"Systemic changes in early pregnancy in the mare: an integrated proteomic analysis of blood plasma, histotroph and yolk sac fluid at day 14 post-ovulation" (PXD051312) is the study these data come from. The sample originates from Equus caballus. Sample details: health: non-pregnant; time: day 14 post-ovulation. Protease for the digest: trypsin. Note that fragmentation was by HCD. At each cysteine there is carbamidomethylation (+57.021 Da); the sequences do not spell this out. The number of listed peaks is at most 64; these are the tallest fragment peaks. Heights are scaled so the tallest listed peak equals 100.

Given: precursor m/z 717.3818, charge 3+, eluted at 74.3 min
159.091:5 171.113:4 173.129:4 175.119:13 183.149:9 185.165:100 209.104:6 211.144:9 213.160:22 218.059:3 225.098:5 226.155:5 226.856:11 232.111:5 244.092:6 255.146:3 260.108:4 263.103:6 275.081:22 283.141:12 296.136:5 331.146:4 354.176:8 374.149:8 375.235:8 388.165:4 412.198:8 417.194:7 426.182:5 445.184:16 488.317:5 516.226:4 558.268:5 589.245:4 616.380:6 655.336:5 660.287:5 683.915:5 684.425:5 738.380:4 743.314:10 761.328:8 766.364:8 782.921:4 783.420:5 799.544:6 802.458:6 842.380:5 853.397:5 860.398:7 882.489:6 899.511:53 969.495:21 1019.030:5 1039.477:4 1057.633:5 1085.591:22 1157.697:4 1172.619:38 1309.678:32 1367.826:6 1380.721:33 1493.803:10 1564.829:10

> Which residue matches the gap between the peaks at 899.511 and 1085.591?
gap=186.080; residue=tryptophan (W); residue mass=186.079

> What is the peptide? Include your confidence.
1. IVGGCVAIAHSWPWQISLR, probability 0.99

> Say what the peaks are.
185.165 → a2
899.511 → y7
1172.619 → y9
1380.721 → y11
1309.678 → y10
275.081 → int(GGC)
213.160 → b2
1085.591 → y8
969.495 → y17++
175.119 → y1
1564.829 → y13
1493.803 → y12
374.149 → int(VGGC)
412.198 → int(PWQ)
375.235 → y3
209.104 → int(AH)
616.380 → y5
802.458 → y6
882.489 → y7-NH3
159.091 → Imm-W
488.317 → y4
225.098 → int(HS)
1019.030 → y18++
296.136 → int(AHS)
783.420 → y13++ M+1
232.111 → int(CV-CO)
331.146 → int(CVA)
782.921 → y13++
171.113 → int(VA)
260.108 → int(CV)
388.165 → int(GCVA)
218.059 → int(GC)

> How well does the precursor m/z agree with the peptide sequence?
Calc. m/z 717.3824, error -0.9 ppm.

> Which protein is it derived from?
Plasminogen (PLG, P80010), residues 109 to 127.

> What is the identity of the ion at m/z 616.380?
m/z 616.380, ion y5, the last 5 residues (QISLR), charge 1+.